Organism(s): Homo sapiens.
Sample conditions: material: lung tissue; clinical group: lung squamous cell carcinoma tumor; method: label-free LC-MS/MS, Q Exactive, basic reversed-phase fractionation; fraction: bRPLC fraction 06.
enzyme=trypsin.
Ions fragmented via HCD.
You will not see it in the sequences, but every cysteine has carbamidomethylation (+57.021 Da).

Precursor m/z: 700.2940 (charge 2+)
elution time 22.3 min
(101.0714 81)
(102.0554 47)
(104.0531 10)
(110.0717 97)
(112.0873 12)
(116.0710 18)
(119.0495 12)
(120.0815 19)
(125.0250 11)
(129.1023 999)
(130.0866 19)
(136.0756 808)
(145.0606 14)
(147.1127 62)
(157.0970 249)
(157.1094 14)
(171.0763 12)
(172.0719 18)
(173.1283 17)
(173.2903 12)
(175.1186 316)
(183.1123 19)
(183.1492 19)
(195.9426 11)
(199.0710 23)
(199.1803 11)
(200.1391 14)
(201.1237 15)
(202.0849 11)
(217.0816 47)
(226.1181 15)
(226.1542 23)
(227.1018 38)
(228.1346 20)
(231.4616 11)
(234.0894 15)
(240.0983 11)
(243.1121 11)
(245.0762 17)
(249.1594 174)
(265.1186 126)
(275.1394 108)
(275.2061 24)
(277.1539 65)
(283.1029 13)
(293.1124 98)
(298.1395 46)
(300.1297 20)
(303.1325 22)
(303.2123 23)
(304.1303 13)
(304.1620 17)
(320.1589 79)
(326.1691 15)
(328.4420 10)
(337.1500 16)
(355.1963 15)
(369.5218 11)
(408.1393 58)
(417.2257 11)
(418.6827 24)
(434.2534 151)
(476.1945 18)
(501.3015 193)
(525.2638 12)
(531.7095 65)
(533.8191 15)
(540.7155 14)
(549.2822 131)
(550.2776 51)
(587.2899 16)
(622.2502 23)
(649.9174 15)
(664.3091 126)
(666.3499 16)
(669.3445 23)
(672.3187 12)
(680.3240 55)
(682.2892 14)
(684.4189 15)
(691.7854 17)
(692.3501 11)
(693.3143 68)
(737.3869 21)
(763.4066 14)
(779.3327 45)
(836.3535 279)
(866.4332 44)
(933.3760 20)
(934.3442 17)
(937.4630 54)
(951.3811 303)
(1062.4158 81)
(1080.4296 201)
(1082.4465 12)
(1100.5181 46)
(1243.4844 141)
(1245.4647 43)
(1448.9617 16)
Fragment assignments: 102.06 = imm(E) | 104.05 = imm(M) | 112.09 = imm(R-NH3) | 129.10 = a1 | 136.08 = imm(Y) | 157.10 = b1 | 157.11 = y1-H2O | 175.12 = y1 | 217.08 = int(ED-CO) | 245.08 = int(ED) | 265.12 = int(YE-CO) | 293.11 = int(YE) | 303.21 = y2 | 320.16 = b2 | 408.14 = int(YED) | 417.23 = y3-NH3 | 418.68 = y7(2+) | 434.25 = y3 | 476.19 = y8(2+) | 531.71 = y9-H2O(2+) | 540.72 = y9(2+) | 549.28 = y4 | 622.25 = y10(2+) | 664.31 = y5 | 691.79 = precursor-NH3(2+) | 779.33 = y6 | 836.35 = y7 | 933.38 = y8-H2O | 934.34 = y8-NH3 | 951.38 = y8 | 1062.42 = y9-H2O | 1080.43 = y9 | 1243.48 = y10
Candidate sequences: {"(carb)-IYEDGDDDMKR": "confident"}
Modified residues: carbamylation on the N-terminus; Molecular formula: C56H86N16O24S; From protein: Calcyclin-binding protein (CACYBP, Q9HB71); Residues: 198-208; Measured neutral mass: 1398.573 Da; Order not fixed by the main ion series: none